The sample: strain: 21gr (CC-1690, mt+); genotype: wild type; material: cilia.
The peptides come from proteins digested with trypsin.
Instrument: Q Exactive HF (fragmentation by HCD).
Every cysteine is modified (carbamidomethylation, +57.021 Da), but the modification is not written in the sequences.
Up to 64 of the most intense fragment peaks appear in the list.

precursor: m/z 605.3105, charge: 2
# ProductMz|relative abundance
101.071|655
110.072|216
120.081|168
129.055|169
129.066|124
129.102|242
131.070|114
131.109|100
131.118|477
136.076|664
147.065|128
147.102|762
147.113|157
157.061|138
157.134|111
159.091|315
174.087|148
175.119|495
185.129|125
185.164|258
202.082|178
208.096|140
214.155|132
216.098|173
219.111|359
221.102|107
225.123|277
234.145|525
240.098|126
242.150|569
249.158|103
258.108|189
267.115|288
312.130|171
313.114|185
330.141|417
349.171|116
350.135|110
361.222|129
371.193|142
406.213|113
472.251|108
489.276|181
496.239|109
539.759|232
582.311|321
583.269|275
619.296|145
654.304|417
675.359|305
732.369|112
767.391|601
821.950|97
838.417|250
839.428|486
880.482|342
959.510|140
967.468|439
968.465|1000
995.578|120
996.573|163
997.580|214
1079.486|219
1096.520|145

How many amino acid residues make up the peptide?
The peptide has 11 residues.

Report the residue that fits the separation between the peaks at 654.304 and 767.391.
The gap is 113.087, which matches leucine or isoleucine (L/I), residue mass 113.084.

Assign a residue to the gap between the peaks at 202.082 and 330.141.
Gap 128.059: glutamine (Q), residue mass 128.059.

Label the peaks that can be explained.
ion	m/z
imm(Q)	101.071
imm(F)	120.081
y1-18	129.102
y1	147.113
a2	174.087
b2	202.082
y2	234.145
b3-18	312.130
b3-17	313.114
b3	330.141
y3	349.171
SFD internal	350.135
y4	496.239
y5	583.269
y6	654.304
y7	767.391
y8	880.482

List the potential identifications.
NSQILASFDSK (0.99)
Probable second peptide in the scan: IQEYWQSVR, 2+, precursor 604.81. Ions: y1 175.119, b2 242.150, b3 371.193, y4 489.276, y5 675.359, y6 838.417, y7 967.468